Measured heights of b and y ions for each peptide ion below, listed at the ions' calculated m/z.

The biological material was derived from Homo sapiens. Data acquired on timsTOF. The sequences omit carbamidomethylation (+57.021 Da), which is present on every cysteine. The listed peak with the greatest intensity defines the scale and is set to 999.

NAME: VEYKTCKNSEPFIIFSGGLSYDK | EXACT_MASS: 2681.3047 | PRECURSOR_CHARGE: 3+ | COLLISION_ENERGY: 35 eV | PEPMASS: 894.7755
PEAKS
512.235  512 "y_4"
512.250  563 "b_8^2"
625.319  303 "y_5"
682.341  335 "y_6"
826.394  999 "y_8"
951.486  500 "y_17^2"
1000.993  538 "b_17^2"
1029.504  632 "b_18^2"
1086.046  436 "b_19^2"
1086.547  493 "y_10"

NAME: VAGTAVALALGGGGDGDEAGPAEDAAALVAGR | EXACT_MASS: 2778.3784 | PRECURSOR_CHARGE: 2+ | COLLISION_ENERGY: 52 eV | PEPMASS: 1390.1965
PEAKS
402.246  999 "y_4"
499.287  517 "b_6"
515.330  442 "y_5"
586.367  195 "y_6"
657.404  683 "y_7"
683.409  580 "b_8"
754.446  413 "b_9"
843.468  448 "y_9"
981.573  425 "b_12"
1038.594  454 "b_13"
1197.622  224 "y_13"
1210.643  321 "b_15"

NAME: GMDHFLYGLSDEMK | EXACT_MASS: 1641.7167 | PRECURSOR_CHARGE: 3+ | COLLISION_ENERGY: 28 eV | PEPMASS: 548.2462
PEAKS
278.153  469 "y_2"
294.615  488 "b_5^2"
407.196  363 "y_3"
432.689  186 "b_7^2"
441.155  598 "b_4"
471.715  430 "y_8^2"
522.223  717 "y_4"
588.224  473 "b_5"
609.255  999 "y_5"
670.321  205 "y_11^2"
683.293  215 "b_12^2"
701.308  401 "b_6"
722.339  339 "y_6"
727.835  531 "y_12^2"
779.360  789 "y_7"
793.355  702 "y_13^2"
864.371  349 "b_7"
921.392  750 "b_8"
942.424  311 "y_8"
1034.476  535 "b_9"
1055.508  148 "y_9"

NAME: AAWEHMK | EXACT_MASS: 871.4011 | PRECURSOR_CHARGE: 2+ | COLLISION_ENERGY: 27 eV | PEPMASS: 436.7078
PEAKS
278.153  167 "y_2"
329.161  97 "b_3"
415.212  421 "y_3"
544.255  155 "y_4"
595.262  92 "b_5"
726.303  111 "b_6"
730.334  999 "y_5"
801.371  248 "y_6"

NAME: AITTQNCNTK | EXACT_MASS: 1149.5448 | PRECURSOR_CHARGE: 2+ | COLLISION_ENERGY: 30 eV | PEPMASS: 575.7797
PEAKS
286.176  692 "b_3"
362.203  350 "y_3"
522.234  999 "y_4"
636.277  444 "y_5"
764.336  418 "y_6"
865.383  376 "y_7"
966.431  768 "y_8"

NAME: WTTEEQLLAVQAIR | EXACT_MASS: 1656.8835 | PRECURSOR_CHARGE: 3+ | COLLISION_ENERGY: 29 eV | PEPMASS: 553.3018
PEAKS
288.203  498 "y_2"
359.240  152 "y_3"
487.299  354 "y_4"
586.367  187 "y_5"
647.267  327 "b_5"
657.404  498 "y_6"
736.409  276 "y_13^2"
770.488  999 "y_7"
775.326  350 "b_6"
883.572  222 "y_8"
888.410  307 "b_7"
1140.674  183 "y_10"

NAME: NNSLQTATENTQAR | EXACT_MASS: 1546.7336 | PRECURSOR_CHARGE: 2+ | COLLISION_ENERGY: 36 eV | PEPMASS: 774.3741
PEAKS
229.093  373 "b_2"
246.156  184 "y_2"
316.125  442 "b_3"
374.215  230 "y_3"
429.209  221 "b_4"
475.262  106 "y_4"
557.268  520 "b_5"
589.305  212 "y_5"
658.315  460 "b_6"
718.348  999 "y_6"
729.353  299 "b_7"
819.396  626 "y_7"
830.400  147 "b_8"
890.433  539 "y_8"
959.443  285 "b_9"
991.480  483 "y_9"
1073.486  216 "b_10"
1119.539  511 "y_10"
1232.623  373 "y_11"
1302.592  152 "b_12"
1319.655  396 "y_12"

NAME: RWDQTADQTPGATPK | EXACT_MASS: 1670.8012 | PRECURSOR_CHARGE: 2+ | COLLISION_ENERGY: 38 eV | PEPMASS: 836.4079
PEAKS
244.166  902 "y_2"
345.213  999 "y_3"
416.250  741 "y_4"
458.215  362 "b_3"
570.325  459 "y_6"
671.372  435 "y_7"
758.358  218 "b_6"
799.431  604 "y_8"
873.385  709 "b_7"
1102.491  298 "b_9"
1214.601  298 "y_12"
1256.565  451 "b_11"
1327.603  258 "b_12"
1428.650  467 "b_13"
1515.707  387 "y_14"

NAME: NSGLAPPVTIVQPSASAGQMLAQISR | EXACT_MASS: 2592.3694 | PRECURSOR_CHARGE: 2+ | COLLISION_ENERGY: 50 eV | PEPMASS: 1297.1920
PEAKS
372.188  730 "b_4"
443.225  415 "b_5"
736.399  471 "b_8"
946.514  999 "y_8"
950.531  539 "b_10"
1049.599  988 "b_11"
1161.604  471 "y_11"
1177.658  314 "b_12"
1416.726  471 "y_14"

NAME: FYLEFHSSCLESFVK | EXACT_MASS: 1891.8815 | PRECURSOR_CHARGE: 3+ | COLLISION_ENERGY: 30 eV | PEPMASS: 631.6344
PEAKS
311.139  87 "b_2"
424.223  343 "b_3"
462.716  249 "b_7^2"
480.282  225 "y_4"
485.239  272 "y_8^2"
597.285  323 "y_10^2"
670.819  458 "y_11^2"
700.334  367 "b_5"
722.408  763 "y_6"
735.340  182 "y_12^2"
791.882  999 "y_13^2"
837.393  185 "b_6"
873.414  303 "y_14^2"
873.895  296 "b_14^2"
882.439  141 "y_7"
969.471  202 "y_8"
1011.457  148 "b_8"
1056.503  168 "y_9"
1193.562  269 "y_10"